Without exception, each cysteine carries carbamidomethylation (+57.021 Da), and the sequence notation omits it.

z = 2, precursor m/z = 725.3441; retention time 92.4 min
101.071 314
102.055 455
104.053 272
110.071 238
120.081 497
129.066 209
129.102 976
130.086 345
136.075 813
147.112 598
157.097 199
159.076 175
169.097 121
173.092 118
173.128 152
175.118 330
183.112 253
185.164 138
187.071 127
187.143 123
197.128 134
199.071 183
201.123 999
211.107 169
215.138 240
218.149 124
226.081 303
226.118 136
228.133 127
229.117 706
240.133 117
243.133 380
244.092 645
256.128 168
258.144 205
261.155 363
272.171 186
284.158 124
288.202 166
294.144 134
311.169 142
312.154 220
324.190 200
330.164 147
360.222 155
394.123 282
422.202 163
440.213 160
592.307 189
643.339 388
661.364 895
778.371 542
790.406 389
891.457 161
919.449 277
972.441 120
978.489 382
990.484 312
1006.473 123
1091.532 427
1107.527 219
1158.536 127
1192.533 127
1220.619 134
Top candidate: GVTGEEVEEMIEK
How sure: 90%
Molecular formula: C60H100N14O25S
Error: +2.2 ppm
Matched intensity: 19%
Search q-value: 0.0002
Taxon: Sparus aurata
Measured neutral mass: 1448.674 Da
Annotation:
101.071 314 unassigned
102.055 455 Imm-E
104.053 272 Imm-M
110.071 238 unassigned
120.081 497 unassigned
129.066 209 unassigned
129.102 976 a2
130.086 345 y1-NH3
136.075 813 unassigned
147.112 598 y1
157.097 199 b2
159.076 175 unassigned
169.097 121 unassigned
173.092 118 unassigned
173.128 152 unassigned
175.118 330 unassigned
183.112 253 unassigned
185.164 138 unassigned
187.071 127 unassigned
187.143 123 unassigned
197.128 134 unassigned
199.071 183 unassigned
201.123 999 unassigned
211.107 169 unassigned
215.138 240 unassigned
218.149 124 unassigned
226.081 303 unassigned
226.118 136 unassigned
228.133 127 unassigned
229.117 706 unassigned
240.133 117 b3-H2O
243.133 380 unassigned
244.092 645 unassigned
256.128 168 unassigned
258.144 205 b3
261.155 363 unassigned
272.171 186 unassigned
284.158 124 unassigned
288.202 166 unassigned
294.144 134 unassigned
311.169 142 unassigned
312.154 220 unassigned
324.190 200 unassigned
330.164 147 unassigned
360.222 155 unassigned
394.123 282 unassigned
422.202 163 unassigned
440.213 160 unassigned
592.307 189 unassigned
643.339 388 unassigned
661.364 895 unassigned
778.371 542 unassigned
790.406 389 unassigned
891.457 161 unassigned
919.449 277 unassigned
972.441 120 unassigned
978.489 382 unassigned
990.484 312 unassigned
1006.473 123 y8
1091.532 427 unassigned
1107.527 219 unassigned
1158.536 127 unassigned
1192.533 127 y10
1220.619 134 unassigned
Probable second peptide in the scan: EVLESLGETMVNK (2+, m/z 724.87): b2 229.117, y2 261.155, y3 360.222, y5 592.307, y7 778.371, y8 891.457, y9 978.489, y10 1107.527, y11 1220.619

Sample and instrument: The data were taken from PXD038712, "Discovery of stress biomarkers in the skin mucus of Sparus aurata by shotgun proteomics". Derived from Sparus aurata. The sample: material: skin mucus; treatment: hypoxia. Digestion enzyme: trypsin. Data were collected on Q Exactive.